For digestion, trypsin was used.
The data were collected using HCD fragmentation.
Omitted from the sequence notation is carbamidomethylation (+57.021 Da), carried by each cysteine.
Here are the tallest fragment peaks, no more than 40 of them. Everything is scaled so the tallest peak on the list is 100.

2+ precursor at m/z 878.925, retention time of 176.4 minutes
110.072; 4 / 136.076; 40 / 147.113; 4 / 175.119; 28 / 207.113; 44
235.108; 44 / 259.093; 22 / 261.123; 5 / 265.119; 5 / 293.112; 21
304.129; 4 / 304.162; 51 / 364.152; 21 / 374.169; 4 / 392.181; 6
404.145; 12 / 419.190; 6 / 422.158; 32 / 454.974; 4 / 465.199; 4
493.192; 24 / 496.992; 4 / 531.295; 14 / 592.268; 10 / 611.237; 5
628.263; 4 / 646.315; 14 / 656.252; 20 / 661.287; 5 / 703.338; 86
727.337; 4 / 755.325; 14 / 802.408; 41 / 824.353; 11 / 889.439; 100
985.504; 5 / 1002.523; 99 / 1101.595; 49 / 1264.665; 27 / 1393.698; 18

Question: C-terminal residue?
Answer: Arginine, R.

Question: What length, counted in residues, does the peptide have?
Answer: 15 residues in total.

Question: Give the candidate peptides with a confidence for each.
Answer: AYEEYVLSVGNLDER, 0.99

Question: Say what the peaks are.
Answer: 175.119 [y1] | 304.162 [y2] | 419.190 [y3] | 646.315 [y5] | 703.338 [y6] | 802.408 [y7] | 889.439 [y8] | 1002.523 [y9] | 1101.595 [y10] | 1264.665 [y11] | 1393.698 [y12] | 235.108 [b2] | 364.152 [b3] | 493.192 [b4] | 656.252 [b5] | 755.325 [b6] | 985.504 [y9-NH3] | 207.113 [a2] | 465.199 [a4] | 628.263 [a5] | 259.093 [int. EE] | 265.119 [int. YE-CO] | 293.112 [int. YE] | 374.169 [int. EYV-H2O] | 392.181 [int. EYV] | 404.145 [int. YEE-H2O] | 422.158 [int. YEE] | 136.076 [Imm-Y]

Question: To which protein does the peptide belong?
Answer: Retinoblastoma-like protein 2 (RBL2, Q08999), residues 337 to 351.